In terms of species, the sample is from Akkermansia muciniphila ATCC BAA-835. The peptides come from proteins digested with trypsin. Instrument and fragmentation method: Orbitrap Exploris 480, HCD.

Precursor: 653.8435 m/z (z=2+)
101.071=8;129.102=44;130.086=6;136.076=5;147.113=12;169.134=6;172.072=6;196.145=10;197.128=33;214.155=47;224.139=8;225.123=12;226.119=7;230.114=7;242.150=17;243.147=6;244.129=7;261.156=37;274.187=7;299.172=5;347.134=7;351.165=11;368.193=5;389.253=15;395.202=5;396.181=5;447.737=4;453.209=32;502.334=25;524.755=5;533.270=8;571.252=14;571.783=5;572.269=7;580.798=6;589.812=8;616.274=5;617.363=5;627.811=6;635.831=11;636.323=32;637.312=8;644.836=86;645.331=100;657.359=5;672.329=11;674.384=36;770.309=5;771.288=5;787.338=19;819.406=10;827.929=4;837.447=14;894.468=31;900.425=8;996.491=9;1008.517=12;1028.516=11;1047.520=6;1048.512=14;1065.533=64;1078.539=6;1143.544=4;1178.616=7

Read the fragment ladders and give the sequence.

The precursor m/z of 653.8435 at charge 2+ translates to a neutral mass of 1305.672 Da.

Here is the y series, read from the C-terminus and starting from water plus a proton (19.018):
y1 147.113: +128.095 = K
y2 261.156: +114.043 = N
y3 389.253: +128.097 = K
y4 502.334: +113.081 = L/I
y5 617.363: +115.029 = D
y6 674.384: +57.021 = G
y7 837.447: +163.063 = Y
y8 894.468: +57.021 = G
y9 1008.517: +114.049 = N
y10 1065.533: +57.016 = G
y11 1178.616: +113.083 = L/I
Remaining mass between the last y ion and MH+: 128.06 = Q

b series from the N-terminal end, starting value H+ (1.007):
b2 242.150: +241.143 = possibly L/I + Q (order not shown)
b3 299.172: +57.022 = G

Matched to QLGNGYGDLKNK, 1305.668 Da calc. The ladders do not distinguish L from I.

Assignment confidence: 0.99
Peak annotations:
147.11	y1+
261.16	y2+
389.25	y3+
502.33	y4+
617.36	y5+
674.38	y6+
837.45	y7+
894.47	y8+
447.74	y8++
1008.52	y9+
1065.53	y10+
533.27	y10++
1178.62	y11+
589.81	y11++
242.15	b2+
299.17	b3+
129.10	y1-H2O+
130.09	y1-NH3+
243.15	y2-H2O+
244.13	y2-NH3+
657.36	y6-NH3+
1047.52	y10-H2O+
1048.51	y10-NH3+
524.76	y10-NH3++
224.14	b2-H2O+
225.12	b2-NH3+
395.20	b4-H2O+
453.21	b5-NH3+
616.27	b6-NH3+
787.34	b8-H2O+
900.43	b9-H2O+
1028.52	b10-H2O+
1143.54	b11-NH3+
571.78	b11-H2O++
572.27	b11-NH3++
101.07	a1+
214.16	a2+
644.84	prec-H2O++
645.33	prec-NH3++
172.07	int. GN
136.08	Imm-Y